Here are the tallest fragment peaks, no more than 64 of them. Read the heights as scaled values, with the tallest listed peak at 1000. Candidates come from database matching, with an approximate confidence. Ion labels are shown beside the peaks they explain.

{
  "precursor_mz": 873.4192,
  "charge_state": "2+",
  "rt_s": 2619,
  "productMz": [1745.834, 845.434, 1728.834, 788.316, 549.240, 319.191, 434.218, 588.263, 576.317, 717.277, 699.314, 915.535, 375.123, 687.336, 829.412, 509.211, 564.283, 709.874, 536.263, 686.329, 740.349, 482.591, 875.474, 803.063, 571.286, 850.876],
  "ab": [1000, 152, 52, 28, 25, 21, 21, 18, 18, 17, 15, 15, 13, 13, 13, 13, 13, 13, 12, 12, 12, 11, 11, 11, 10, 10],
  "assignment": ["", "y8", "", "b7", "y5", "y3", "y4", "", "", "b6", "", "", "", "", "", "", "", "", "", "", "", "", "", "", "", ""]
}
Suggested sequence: GFDSFYAIPAKDDTAK [fairly confident, 90%]
Formula: C80H116N18O26
Monoisotopic mass: 1744.8308 Da
Intensity explained: 17%
Cleavages seen: 6 of 15
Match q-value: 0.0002
Neutral mass: 1744.824 Da

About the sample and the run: The digest was prepared with trypsin.